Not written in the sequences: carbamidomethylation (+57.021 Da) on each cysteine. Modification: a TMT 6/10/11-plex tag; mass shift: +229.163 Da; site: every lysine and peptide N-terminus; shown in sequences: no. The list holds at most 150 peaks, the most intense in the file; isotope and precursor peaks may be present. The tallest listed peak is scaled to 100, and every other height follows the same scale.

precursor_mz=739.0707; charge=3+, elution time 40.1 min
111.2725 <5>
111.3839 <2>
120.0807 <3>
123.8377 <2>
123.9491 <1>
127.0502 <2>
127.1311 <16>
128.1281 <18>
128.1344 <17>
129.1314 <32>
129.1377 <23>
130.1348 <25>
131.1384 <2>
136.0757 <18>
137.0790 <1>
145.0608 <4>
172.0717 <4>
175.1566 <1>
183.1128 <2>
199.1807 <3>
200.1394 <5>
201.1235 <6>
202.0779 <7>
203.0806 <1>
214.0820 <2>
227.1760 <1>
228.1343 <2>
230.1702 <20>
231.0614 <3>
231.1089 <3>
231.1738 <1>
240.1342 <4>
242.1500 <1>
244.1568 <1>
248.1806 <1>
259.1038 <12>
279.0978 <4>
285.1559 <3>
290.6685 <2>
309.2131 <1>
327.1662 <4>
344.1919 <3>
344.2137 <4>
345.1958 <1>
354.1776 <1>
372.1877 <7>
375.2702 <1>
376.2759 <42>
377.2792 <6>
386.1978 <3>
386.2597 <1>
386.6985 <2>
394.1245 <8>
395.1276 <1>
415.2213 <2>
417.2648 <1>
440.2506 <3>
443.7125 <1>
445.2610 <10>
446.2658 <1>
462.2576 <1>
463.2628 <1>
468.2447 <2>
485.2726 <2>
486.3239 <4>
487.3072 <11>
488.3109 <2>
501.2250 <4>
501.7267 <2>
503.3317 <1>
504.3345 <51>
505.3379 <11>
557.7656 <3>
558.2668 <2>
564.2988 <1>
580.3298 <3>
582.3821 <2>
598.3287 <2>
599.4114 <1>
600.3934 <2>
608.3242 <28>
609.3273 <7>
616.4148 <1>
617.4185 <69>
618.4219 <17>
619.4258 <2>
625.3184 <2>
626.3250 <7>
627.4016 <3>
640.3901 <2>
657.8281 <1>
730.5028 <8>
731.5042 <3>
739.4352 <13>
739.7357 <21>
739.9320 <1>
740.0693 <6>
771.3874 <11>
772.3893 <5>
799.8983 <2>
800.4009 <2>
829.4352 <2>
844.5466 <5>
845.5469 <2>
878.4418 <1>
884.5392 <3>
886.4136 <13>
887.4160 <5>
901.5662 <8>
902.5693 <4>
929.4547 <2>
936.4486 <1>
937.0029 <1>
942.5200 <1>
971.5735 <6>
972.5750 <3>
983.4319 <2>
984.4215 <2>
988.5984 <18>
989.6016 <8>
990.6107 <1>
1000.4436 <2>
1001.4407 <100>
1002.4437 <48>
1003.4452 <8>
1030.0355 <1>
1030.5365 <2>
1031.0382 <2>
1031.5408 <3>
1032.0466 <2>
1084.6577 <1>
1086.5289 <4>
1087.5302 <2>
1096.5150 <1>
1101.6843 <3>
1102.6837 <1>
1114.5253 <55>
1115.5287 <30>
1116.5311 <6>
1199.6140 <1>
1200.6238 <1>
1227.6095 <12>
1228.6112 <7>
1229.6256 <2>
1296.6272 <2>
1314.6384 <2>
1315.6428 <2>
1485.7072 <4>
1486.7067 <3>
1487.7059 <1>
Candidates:
* NTYYDDLISGNILQK (99%)
Error: -1.6 ppm
Explained intensity: 85%
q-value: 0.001
Precursor neutral mass: 2214.190 Da
Matched peaks:
m/z 376.2759: y1
m/z 504.3345: y2
m/z 617.4185: y3
m/z 309.2131: y3^2
m/z 730.5028: y4
m/z 844.5466: y5
m/z 901.5662: y6
m/z 988.5984: y7
m/z 1101.6843: y8
m/z 344.2137: b1
m/z 445.2610: b2
m/z 608.3242: b3
m/z 771.3874: b4
m/z 886.4136: b5
m/z 1001.4407: b6
m/z 1114.5253: b7
m/z 1227.6095: b8
m/z 1314.6384: b9
m/z 1485.7072: b11
m/z 486.3239: y2-18
m/z 487.3072: y2-17
m/z 244.1568: y2-17^2
m/z 599.4114: y3-18
m/z 600.3934: y3-17
m/z 884.5392: y6-17
m/z 971.5735: y7-17
m/z 1084.6577: y8-17
m/z 983.4319: b6-18
m/z 984.4215: b6-17
m/z 1096.5150: b7-18
m/z 1296.6272: b9-18
m/z 417.2648: a2
m/z 580.3298: a3
m/z 1086.5289: a7
m/z 1199.6140: a8
m/z 127.0502: internal SG-18
m/z 145.0608: internal SG
m/z 172.0717: internal GN
m/z 183.1128: internal IS-18
m/z 199.1807: internal LI-28
m/z 200.1394: internal NI-28
m/z 201.1235: internal IS
m/z 227.1760: internal LI
m/z 228.1343: internal NI
m/z 231.0614: internal DD
m/z 242.1500: internal LQ
m/z 259.1038: internal SGN
m/z 279.0978: internal YD
m/z 285.1559: internal GNI
m/z 372.1877: internal ISGN
m/z 394.1245: internal YDD
m/z 136.0757: immonium Y
m/z 230.1702: intact tag
m/z 127.1311: reporter ion
m/z 128.1281: reporter ion
m/z 128.1344: reporter ion
m/z 129.1314: reporter ion
m/z 129.1377: reporter ion
m/z 130.1348: reporter ion
m/z 131.1384: reporter ion
m/z 137.0790: immonium Y+i
m/z 231.1738: intact tag+i
m/z 377.2792: y1+i
m/z 395.1276: internal YDD+i
m/z 446.2658: b2+i
m/z 488.3109: y2-17+i
m/z 505.3379: y2+i
m/z 609.3273: b3+i
m/z 618.4219: y3+i
m/z 619.4258: y3+2i
m/z 731.5042: y4+i
m/z 772.3893: b4+i
m/z 845.5469: y5+i
m/z 887.4160: b5+i
m/z 902.5693: y6+i
m/z 972.5750: y7-17+i
m/z 989.6016: y7+i
m/z 990.6107: y7+2i
m/z 1002.4437: b6+i
m/z 1003.4452: b6+2i
m/z 1087.5302: a7+i
m/z 1102.6837: y8+i
m/z 1115.5287: b7+i
m/z 1116.5311: b7+2i
m/z 1200.6238: a8+i
m/z 1228.6112: b8+i
m/z 1315.6428: b9+i
m/z 1486.7067: b11+i
m/z 1487.7059: b11+2i

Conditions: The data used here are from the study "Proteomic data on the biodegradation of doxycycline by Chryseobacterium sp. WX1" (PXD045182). In terms of species, the sample is from Chryseobacterium sp. P567. Experimental condition: strain: WX1; material: cells; time: 24 h; medium: doxycycline degradation medium. Digestion protease: trypsin. These are HCD spectra acquired on Orbitrap Exploris 480.